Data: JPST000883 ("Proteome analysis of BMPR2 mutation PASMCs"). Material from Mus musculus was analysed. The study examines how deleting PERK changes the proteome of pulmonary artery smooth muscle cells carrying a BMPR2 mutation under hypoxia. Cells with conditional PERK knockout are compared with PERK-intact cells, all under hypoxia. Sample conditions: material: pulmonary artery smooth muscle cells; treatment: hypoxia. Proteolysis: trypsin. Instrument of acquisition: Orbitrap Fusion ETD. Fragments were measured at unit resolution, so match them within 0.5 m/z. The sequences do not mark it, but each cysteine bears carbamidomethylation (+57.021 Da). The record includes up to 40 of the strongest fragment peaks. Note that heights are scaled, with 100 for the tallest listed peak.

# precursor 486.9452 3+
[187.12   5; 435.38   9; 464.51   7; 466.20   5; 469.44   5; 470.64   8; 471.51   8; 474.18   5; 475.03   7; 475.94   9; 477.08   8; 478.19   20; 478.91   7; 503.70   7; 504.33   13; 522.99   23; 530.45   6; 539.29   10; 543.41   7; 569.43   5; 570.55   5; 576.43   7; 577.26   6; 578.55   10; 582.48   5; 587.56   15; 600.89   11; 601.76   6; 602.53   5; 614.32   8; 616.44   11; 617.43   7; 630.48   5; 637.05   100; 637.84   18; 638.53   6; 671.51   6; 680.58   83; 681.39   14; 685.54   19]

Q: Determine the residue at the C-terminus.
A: K (lysine).

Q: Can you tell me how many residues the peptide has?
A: It has 13 residues.

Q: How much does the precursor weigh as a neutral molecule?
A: Take the m/z, subtract 1.00728, multiply what remains by 3, and you get 1457.814 Da.

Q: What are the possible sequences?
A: VSVEPDKSLIFPK 0.99

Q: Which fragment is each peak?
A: 637.05 y11++, 680.58 y12++, 522.99 y9++, 478.19 b9++, 587.56 y10++, 504.33 y4, 578.55 y10-H2O++, 474.18 y8++, 187.12 b2

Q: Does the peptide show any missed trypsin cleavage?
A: 1, C-terminal to K7.

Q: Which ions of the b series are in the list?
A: b2 and b9.

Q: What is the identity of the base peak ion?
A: m/z 637.05 is assigned as y11++, that is, the last 11 residues (VEPDKSLIFPK), charge 2+.